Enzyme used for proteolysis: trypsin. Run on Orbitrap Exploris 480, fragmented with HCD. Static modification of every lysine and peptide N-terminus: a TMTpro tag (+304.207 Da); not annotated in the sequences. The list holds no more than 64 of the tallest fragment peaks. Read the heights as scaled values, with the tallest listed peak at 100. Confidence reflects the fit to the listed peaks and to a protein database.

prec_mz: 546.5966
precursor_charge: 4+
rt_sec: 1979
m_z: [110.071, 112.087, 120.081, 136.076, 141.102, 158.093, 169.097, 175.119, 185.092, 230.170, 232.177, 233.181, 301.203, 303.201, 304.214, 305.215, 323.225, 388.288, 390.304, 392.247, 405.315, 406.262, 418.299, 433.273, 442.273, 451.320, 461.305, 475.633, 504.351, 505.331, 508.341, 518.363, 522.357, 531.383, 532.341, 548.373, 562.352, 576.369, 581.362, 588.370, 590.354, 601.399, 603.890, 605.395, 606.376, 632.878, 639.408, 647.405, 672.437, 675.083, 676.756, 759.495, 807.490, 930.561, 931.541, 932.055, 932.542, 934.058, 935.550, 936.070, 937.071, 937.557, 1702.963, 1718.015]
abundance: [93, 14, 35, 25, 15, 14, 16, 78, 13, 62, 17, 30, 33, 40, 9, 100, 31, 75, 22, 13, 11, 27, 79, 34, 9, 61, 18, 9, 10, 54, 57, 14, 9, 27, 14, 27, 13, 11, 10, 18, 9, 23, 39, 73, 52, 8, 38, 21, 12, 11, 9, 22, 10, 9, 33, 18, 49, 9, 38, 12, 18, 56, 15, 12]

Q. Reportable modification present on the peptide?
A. No, there is none to report.

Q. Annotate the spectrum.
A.
- 305.215: cleaved tag
- 605.395: y3
- 451.320: y1
- 508.341: y2
- 505.331: b2
- 606.376: b3
- 303.201: y3++
- 603.890: b6++
- 639.408: b7++
- 406.262: b1
- 601.399: int(PAK)
- 588.370: b3-H2O
- 672.437: int(PAKA)
- 807.490: y5

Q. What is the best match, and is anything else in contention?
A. TVTPAKAVTTPGK, 99%

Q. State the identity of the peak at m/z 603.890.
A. The signal at m/z 603.890 is annotated b6++: the first 6 residues (TVTPAK), charge 2+.

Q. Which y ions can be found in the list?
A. y1, y2, y3 and y5.